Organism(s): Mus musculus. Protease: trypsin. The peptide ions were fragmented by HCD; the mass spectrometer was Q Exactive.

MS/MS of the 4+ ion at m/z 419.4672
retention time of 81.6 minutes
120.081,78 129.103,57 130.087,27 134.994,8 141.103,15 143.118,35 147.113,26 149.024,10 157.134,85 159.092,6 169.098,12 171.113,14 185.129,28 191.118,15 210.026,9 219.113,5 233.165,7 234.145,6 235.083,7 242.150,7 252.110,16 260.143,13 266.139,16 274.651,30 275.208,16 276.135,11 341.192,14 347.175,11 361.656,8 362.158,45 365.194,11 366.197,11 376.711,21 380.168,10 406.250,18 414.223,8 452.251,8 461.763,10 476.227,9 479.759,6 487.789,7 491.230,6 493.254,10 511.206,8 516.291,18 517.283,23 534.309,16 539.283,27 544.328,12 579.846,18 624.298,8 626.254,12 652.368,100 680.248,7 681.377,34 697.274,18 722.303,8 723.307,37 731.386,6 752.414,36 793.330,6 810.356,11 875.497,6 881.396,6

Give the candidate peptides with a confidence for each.
LNHQMEGLAFQMKK 99%

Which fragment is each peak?
ion	m/z
y1	147.113
y2	275.208
y3	406.250
y4	534.309
y5	681.377
y5 2+	341.192
y6	752.414
y6 2+	376.711
y8 2+	461.763
b3	365.194
b4	493.254
b5	624.298
b7	810.356
y1-H2O	129.103
y1-NH3	130.087
y4-NH3	517.283
b4-NH3	476.227
b7-NH3	793.330
internal-GLA	242.150
internal-AFQ	347.175
internal-NHQ	380.168
internal-NHQM	511.206
F immonium	120.081

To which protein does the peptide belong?
Apolipoprotein A-IV (Apoa4, P06728), residues 234 to 247.

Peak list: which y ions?
y1, y2, y3, y4, y5, y6 and y8.

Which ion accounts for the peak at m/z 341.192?
The peak at m/z 341.192 is the ion y5 2+, which here means the last 5 residues (FQMKK), charge 2+.